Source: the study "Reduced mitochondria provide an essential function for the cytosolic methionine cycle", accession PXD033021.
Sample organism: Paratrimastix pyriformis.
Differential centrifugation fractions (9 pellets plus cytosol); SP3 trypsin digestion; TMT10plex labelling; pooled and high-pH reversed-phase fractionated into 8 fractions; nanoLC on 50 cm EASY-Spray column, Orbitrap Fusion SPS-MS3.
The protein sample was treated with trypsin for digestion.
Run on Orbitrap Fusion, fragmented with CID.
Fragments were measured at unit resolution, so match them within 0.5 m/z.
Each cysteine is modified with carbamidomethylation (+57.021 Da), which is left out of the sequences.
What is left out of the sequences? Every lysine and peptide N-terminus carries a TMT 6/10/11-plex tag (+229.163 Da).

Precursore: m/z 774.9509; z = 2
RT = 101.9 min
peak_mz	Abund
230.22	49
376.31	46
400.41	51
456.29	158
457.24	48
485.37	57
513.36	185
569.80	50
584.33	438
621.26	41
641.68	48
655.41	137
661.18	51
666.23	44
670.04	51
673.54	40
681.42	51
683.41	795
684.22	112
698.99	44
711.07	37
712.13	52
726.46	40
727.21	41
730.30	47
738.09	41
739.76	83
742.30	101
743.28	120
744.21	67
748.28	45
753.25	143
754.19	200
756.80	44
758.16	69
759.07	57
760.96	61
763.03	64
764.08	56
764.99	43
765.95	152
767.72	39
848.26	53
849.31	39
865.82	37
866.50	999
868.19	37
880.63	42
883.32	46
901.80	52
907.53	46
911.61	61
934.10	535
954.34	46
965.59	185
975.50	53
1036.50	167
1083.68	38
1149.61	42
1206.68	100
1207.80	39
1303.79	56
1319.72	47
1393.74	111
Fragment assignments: 866.50 y8+, 683.41 b5+, 584.33 b4+, 965.59 y9+, 513.36 b3+, 1036.50 y10+, 765.95 parent-H2O++, 655.41 a5+ or y6-NH3+, 684.22 b5+ isotope, 1206.68 y12+, 485.37 a3+, 1303.79 b11+, 400.41 b2+, 1149.61 y11+, 1207.80 y12+ isotope
Best candidate: LGLAVPPAPEEAR (confidence 99%)
Modified residues: only the fixed ones; Elemental formula: C67[13C]4H118N17[15N]O20; Share of listed intensity explained: 51%; Protein: SNF2 N-terminal domain-containing protein (PAPYR_5835, A0ABQ8UGS4); Location: 261-273; Organism: Paratrimastix pyriformis; Neutral mass: 1547.887 Da